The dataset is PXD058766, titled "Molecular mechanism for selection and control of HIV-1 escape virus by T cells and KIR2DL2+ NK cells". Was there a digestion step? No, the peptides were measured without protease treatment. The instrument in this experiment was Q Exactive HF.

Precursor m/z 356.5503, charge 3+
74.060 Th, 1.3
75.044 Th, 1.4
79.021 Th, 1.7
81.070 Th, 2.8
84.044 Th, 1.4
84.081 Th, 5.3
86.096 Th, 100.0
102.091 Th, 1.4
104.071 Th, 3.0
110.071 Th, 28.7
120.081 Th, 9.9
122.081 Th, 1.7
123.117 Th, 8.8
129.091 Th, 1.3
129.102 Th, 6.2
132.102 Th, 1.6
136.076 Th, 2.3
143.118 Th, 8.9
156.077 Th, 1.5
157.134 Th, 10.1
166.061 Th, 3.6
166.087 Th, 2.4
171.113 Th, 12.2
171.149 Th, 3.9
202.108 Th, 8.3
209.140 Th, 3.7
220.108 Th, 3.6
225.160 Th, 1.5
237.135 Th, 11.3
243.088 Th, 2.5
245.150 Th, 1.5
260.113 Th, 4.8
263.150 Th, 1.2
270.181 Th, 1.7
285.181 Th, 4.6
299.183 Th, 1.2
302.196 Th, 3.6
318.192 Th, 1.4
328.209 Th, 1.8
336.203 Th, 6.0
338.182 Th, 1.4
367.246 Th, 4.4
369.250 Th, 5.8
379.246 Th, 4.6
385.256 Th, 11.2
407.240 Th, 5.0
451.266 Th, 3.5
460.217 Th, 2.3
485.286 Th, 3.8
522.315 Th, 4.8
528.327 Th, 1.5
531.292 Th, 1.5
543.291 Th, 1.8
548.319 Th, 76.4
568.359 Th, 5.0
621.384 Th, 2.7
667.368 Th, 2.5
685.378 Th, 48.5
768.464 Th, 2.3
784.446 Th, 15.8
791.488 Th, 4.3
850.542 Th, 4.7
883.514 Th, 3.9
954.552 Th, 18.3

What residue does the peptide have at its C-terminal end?
Tyrosine, written Y.

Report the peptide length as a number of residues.
Its length is 9 residues.

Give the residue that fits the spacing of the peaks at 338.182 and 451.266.
The difference is 113.084, which corresponds to leucine or isoleucine (L/I), residue mass 113.084.

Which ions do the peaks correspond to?
338.182 y2, 451.266 y3, 548.319 y4, 685.378 y5, 784.446 y6, 883.514 y7, 954.552 y8, 531.292 y4-NH3, 157.134 a2, 143.118 internal AV-CO, 171.113 internal AV, 209.140 internal VH-CO, 237.135 internal VH, 270.181 internal AVV, 336.203 internal VVH, 367.246 internal PLR, 407.240 internal AVVH, 86.096 immonium L/I, 110.071 immonium H, 136.076 immonium Y

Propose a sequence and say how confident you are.
IAVVHPLRY - 0.99